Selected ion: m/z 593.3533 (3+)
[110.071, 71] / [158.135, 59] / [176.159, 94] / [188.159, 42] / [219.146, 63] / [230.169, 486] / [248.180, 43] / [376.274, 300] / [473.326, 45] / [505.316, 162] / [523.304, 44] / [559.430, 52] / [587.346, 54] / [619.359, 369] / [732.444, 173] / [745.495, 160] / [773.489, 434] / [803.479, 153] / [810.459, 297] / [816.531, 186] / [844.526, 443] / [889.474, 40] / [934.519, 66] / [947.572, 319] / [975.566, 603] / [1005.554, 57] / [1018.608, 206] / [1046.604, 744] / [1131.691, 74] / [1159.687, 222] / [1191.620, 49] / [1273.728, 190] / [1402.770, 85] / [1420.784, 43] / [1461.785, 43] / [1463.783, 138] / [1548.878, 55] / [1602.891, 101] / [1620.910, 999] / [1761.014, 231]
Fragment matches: 230.169 [intact tag], 376.274 [y1], 505.316 [y2], 559.430 [a1], 587.346 [parent-H2O+++], 619.359 [y3], 732.444 [y4], 745.495 [a3], 773.489 [b3], 803.479 [y5], 816.531 [a4], 844.526 [b4], 934.519 [y6], 947.572 [a5], 975.566 [b5], 1005.554 [y7], 1018.608 [a6], 1046.604 [b6], 1131.691 [a7], 1159.687 [b7], 1191.620 [y9], 1273.728 [b8], 1402.770 [b9]
Candidates, best first:
  (+229.16)-K(+229.16)GEAMALNEK(+229.16) - 0.99
Chemical formula: C69[13C]12H139N16[15N]3O22S | Matched intensity: 70% | Bonds covered: 8 of 9 | Protein's organism: Nematostella vectensis | Neutral mass: 1777.038 Da | Order not fixed by the main ion series: G2-E3

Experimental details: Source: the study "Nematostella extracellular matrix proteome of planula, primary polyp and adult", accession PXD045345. Sample: Nematostella vectensis. Sample details: material: decellularized mesoglea (extracellular matrix). Digestion of the proteins employed trypsin. Acquisition was done on Q Exactive.